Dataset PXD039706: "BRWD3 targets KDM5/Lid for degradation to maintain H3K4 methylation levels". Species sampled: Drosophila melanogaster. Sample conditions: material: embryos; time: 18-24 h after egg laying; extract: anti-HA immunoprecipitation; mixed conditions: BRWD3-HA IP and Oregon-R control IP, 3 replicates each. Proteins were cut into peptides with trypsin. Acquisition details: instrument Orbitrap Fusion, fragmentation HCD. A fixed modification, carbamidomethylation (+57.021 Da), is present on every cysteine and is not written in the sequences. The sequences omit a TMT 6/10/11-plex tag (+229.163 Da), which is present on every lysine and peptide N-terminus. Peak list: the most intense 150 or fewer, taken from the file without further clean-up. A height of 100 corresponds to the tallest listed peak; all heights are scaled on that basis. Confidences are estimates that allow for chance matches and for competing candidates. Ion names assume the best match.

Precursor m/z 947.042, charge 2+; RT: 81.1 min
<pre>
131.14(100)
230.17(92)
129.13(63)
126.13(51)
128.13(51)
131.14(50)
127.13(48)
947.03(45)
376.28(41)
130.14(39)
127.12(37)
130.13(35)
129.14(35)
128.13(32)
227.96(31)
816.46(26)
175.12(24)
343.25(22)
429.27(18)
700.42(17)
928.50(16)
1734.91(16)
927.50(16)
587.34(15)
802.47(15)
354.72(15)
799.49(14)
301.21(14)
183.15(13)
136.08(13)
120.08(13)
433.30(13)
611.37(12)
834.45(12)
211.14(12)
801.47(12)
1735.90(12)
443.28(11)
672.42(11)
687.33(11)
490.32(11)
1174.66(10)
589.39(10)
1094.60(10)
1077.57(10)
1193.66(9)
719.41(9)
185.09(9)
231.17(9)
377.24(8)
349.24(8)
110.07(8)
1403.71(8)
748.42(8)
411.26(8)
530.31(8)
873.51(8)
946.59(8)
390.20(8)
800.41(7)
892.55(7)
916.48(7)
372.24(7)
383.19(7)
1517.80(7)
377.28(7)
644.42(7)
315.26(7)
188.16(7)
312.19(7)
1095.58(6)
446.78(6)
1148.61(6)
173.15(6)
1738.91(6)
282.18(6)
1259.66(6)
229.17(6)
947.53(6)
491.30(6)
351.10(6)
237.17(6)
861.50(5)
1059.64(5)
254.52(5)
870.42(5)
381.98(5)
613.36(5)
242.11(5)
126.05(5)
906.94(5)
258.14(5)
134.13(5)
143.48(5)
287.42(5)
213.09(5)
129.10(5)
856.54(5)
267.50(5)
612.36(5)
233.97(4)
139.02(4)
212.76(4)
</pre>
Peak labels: y1 +K (376.28), y2 +D (491.30), y4 +EV (719.41), y5 +D (834.45), y7 +FL (1094.60), y8 +V (1193.66), b1 +A (301.21), b2 +Q (429.27), b3 +T (530.31), b4 +G (587.34), b5 +I (700.42), b6 +V (799.49), b8 +FL (1059.64), b9 +D (1174.66), b12 +EVD (1517.80), y7-NH3 (1077.57), b2-H2O (411.26), a5 (672.42), immonium F (120.08), whole tag (230.17), tag reporter (126.13), tag reporter (127.12), tag reporter (127.13), tag reporter (128.13), tag reporter (128.13), tag reporter (129.13), tag reporter (129.14), tag reporter (130.13), tag reporter (130.14), tag reporter (131.14), tag reporter (131.14), whole tag iso1 (231.17), y1 iso1 (377.28)
Call: AQTGIVFLDEVDK
Probability: 99%
Chemical formula: C80[13C]8H143N17[15N]2O26
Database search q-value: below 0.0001
Source protein: Caseinolytic protease chaperone subunit, isoform C (ClpX, A0A0B4LID7)
Residues: 391-403
Order taken from the database: F7-L8, E10-V11